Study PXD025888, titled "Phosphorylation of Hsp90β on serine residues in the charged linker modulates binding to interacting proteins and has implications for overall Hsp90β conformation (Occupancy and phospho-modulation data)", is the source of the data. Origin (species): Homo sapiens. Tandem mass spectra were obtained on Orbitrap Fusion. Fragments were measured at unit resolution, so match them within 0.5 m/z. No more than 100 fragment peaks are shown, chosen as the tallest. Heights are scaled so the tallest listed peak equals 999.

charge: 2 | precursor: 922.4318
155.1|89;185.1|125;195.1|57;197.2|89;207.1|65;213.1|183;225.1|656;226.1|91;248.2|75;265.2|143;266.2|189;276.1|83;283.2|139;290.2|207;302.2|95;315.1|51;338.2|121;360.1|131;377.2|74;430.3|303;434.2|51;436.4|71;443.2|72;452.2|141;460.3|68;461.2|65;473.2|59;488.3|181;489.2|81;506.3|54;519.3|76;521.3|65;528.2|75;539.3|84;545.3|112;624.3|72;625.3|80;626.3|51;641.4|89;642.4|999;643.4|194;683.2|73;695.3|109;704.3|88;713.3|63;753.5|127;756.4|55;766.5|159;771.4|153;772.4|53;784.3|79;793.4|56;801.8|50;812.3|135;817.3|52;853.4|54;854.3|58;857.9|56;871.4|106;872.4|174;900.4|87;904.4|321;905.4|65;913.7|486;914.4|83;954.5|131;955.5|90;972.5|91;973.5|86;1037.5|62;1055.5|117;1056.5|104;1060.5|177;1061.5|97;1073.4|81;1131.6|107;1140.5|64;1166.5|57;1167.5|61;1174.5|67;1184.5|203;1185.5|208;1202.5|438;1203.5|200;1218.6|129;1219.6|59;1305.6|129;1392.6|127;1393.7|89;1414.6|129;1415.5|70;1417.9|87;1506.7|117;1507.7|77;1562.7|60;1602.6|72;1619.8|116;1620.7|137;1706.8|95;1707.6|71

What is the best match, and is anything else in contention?
HSLNSSSASTTEPDFQK[Label:13C(6)15N(2)] (99%)

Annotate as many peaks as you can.
| m/z | ion |
|---|---|
| 155.1 | y1 |
| 283.2 | y2 |
| 430.3 | y3 |
| 545.3 | y4 |
| 642.4 | y5 |
| 771.4 | y6 |
| 872.4 | y7 |
| 973.5 | y8 |
| 1060.5 | y9 |
| 1131.6 | y10 |
| 1218.6 | y11 |
| 1305.6 | y12 |
| 1392.6 | y13 |
| 1506.7 | y14 |
| 1619.8 | y15 |
| 1706.8 | y16 |
| 225.1 | b2 |
| 338.2 | b3 |
| 452.2 | b4 |
| 539.3 | b5 |
| 626.3 | b6 |
| 713.3 | b7 |
| 784.3 | b8 |
| 871.4 | b9 |
| 972.5 | b10 |
| 1073.4 | b11 |
| 1202.5 | b12 |
| 1414.6 | b14 |
| 265.2 | y2-H2O |
| 266.2 | y2-NH3 |
| 624.3 | y5-H2O |
| 625.3 | y5-NH3 |
| 207.1 | b2-H2O |
| 434.2 | b4-H2O |
| 521.3 | b5-H2O |
| 695.3 | b7-H2O |
| 853.4 | b9-H2O |
| 1055.5 | b11-H2O |
| 1184.5 | b12-H2O |
| 1185.5 | b12-NH3 |
| 197.2 | a2 |
| 756.4 | a8 |
| 1174.5 | a12 |
| 913.7 | precursor-H2O++ |
| 643.4 | y5 iso1 |
| 772.4 | y6 iso1 |
| 1061.5 | y9 iso1 |
| 1203.5 | b12 iso1 |
| 1219.6 | y11 iso1 |
| 1393.7 | y13 iso1 |
| 1415.5 | b14 iso1 |
| 1507.7 | y14 iso1 |
| 1620.7 | y15 iso1 |